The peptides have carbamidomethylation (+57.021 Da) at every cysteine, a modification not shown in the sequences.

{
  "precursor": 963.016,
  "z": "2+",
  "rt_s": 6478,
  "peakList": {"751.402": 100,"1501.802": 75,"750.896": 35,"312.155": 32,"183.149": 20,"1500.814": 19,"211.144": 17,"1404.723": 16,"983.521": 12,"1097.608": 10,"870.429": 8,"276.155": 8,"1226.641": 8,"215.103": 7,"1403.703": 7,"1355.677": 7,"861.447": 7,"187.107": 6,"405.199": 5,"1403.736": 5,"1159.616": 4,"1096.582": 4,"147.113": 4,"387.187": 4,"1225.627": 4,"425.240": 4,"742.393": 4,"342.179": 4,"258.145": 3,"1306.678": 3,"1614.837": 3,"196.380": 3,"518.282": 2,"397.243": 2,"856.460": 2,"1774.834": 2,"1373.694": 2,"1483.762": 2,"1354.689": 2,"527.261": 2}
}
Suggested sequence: DVPLPPFGQLTEIIEQ[+0.9840]K [high]
Modifications: deamidation on Q16
Theoretical neutral mass: 1924.0193 Da
Cleavages seen: 11 of 16
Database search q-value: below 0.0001
Source protein: Amidase domain-containing protein (SMACR_07005, A0A8S8ZT19)
Position in protein: 398-414
Species: Sordaria macrospora
Residues whose order the peaks leave open: D1-V2, G8-L10, T11-I13
Assignments: [(147.11, "y1"), (187.11, "a2"), (215.10, "b2"), (258.15, "y2-H2O"), (276.16, "y2"), (312.16, "b3"), (342.18, "internal PPF"), (387.19, "y3-H2O"), (397.24, "a4"), (405.20, "y3"), (425.24, "b4"), (518.28, "y4"), (527.26, "internal PPFGQ"), (742.39, "y6-H2O"), (750.90, "y13++"), (861.45, "y7"), (1159.62, "y10"), (1306.68, "y11"), (1403.74, "y12"), (1483.76, "y13-NH3"), (1500.81, "y13")]

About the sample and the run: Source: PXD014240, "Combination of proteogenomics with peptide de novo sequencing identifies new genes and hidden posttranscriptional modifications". Species: Sordaria macrospora. Recorded for this sample: strain: R19027 (wild type); genotype: wild type; genome: PRJNA391581; material: mycelium; time: 7 days; medium: BMM liquid medium; method: trypsin digestion, pH 8. Enzyme used for proteolysis: trypsin.